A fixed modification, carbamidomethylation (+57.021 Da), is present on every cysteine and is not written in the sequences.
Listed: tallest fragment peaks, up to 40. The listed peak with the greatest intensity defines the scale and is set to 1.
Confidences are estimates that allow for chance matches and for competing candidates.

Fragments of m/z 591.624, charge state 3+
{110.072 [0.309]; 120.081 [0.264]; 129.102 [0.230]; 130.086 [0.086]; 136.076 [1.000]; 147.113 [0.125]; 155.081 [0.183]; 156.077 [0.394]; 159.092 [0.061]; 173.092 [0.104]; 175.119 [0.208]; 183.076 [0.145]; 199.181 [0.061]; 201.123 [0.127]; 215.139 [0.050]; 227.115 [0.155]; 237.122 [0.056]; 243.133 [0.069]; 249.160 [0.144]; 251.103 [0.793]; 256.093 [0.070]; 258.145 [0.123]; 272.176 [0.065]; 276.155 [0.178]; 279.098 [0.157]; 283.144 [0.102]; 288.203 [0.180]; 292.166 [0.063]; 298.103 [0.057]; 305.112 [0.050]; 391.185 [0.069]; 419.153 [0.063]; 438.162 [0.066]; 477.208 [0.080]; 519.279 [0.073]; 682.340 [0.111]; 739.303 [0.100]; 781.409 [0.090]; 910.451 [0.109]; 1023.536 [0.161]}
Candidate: EADGTYILEVYKDEK (high)
Chemical formula: C79H121N17O29
Monoisotopic mass: 1771.8516 Da
Explained intensity: 41%
Cleavages seen: 8 of 14
Neutral mass: 1771.850 Da
Residues whose order the peaks leave open: E1-I7
Peaks accounted for: 147.113 -> y1; 276.155 -> y2; 391.185 -> y3; 519.279 -> y4; 682.340 -> y5; 781.409 -> y6; 910.451 -> y7; 1023.536 -> y8; 129.102 -> y1-H2O; 130.086 -> y1-NH3; 258.145 -> y2-H2O; 183.076 -> b2-H2O; 298.103 -> b3-H2O; 173.092 -> a2; 136.076 -> imm(Y)

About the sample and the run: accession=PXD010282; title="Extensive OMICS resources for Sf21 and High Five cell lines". The study's record names Spodoptera frugiperda and Trichoplusia ni. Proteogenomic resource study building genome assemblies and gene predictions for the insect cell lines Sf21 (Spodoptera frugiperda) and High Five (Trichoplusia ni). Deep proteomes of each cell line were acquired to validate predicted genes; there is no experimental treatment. Conditions of this sample: strain: Sf21; material: cells; extract: tryptic peptides, high pH reversed-phase prefractionated; method: MaxQuant Andromeda peak list, HCD FTMS. Digested with trypsin. Fragments with a clear isotope pattern were recalculated as singly charged ions.